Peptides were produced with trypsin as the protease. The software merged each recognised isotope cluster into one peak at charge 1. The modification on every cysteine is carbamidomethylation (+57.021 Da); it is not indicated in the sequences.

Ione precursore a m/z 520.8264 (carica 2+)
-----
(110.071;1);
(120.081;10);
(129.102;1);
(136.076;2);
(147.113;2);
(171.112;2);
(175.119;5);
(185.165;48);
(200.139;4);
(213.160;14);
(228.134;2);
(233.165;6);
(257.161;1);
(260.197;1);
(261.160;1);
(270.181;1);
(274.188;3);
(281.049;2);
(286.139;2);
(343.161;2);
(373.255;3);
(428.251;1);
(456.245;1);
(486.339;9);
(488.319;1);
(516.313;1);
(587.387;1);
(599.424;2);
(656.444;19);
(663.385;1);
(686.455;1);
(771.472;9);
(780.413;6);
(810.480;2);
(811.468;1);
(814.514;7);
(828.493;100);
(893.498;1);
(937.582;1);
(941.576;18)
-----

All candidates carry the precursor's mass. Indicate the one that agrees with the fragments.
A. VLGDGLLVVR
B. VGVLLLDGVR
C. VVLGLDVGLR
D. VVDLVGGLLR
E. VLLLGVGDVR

Chosen: A (VLGDGLLVVR). Number of matched b and y ions: 11 for A, 3 for B, 2 for C, 2 for D and 5 for E.

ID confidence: very strong, 99%
Assignments: {"171.112": "int. LG", "175.119": "y1", "185.165": "a2", "213.160": "b2", "257.161": "y2-NH3", "270.181": "b3", "274.188": "y2", "286.139": "int. LGD", "343.161": "int. LGDG", "373.255": "y3", "486.339": "y4", "599.424": "y5", "656.444": "y6", "771.472": "y7", "810.480": "y8-H2O", "811.468": "y8-NH3", "828.493": "y8", "941.576": "y9"}